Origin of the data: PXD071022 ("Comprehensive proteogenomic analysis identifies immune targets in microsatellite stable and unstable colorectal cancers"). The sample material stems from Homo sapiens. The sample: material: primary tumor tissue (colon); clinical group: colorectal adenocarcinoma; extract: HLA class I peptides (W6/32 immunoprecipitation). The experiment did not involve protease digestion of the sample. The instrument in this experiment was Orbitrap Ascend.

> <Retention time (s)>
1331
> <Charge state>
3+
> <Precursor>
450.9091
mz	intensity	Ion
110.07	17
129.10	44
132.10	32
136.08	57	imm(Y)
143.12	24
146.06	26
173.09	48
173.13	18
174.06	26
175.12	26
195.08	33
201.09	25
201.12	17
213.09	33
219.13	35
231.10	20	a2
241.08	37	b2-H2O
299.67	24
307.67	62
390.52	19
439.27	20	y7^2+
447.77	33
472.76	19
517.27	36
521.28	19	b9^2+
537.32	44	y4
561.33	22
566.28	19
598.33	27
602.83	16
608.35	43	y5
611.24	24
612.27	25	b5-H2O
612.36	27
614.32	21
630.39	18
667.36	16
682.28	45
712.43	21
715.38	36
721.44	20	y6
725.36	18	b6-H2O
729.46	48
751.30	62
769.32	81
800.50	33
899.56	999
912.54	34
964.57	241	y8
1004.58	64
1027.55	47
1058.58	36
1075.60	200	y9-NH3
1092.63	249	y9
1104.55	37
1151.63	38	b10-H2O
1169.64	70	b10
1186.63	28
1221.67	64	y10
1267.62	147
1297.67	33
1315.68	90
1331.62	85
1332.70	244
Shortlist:
- EEQSRLAARKY | almost certain, 99%
PTMs: none | Chemical formula: C57H95N19O19 | Calculated mass: 1349.7052 Da | Precursor mass error: +0.2 ppm | Explained intensity: 28% | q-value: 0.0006 | Neutral mass: 1349.705 Da | Order not fixed by the main ion series: A8-R9